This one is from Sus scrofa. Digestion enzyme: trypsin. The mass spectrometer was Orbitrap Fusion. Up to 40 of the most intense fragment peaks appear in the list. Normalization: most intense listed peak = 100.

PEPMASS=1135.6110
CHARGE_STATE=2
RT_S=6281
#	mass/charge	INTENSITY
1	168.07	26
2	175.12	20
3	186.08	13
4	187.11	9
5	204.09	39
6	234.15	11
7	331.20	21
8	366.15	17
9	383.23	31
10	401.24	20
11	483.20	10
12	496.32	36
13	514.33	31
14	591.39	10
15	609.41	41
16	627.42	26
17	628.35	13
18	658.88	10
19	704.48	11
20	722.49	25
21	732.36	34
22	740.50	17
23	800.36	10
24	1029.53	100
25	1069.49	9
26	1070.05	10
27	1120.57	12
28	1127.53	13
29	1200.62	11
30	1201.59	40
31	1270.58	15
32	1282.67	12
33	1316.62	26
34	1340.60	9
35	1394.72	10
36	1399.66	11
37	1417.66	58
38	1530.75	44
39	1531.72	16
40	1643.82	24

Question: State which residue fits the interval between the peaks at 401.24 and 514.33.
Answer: The separation is 113.09, consistent with leucine or isoleucine (L/I) at residue mass 113.08.

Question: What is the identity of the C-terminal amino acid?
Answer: Lysine, written K.

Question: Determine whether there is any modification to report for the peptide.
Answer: Negative.

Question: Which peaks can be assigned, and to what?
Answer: {"187.11": "b2", "234.15": "y2", "331.20": "y3", "383.23": "b4-H2O", "401.24": "b4", "496.32": "b5-H2O", "514.33": "b5", "609.41": "b6-H2O", "627.42": "b6", "722.49": "b7-H2O", "732.36": "y7", "740.50": "b7", "1029.53": "y10", "1127.53": "y11-NH3", "1201.59": "y12", "1316.62": "y13", "1399.66": "y14-H2O", "1417.66": "y14", "1530.75": "y15", "1643.82": "y16"}

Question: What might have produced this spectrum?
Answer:
1) SVTLIILLTDGDPTVGETNPSK (99%)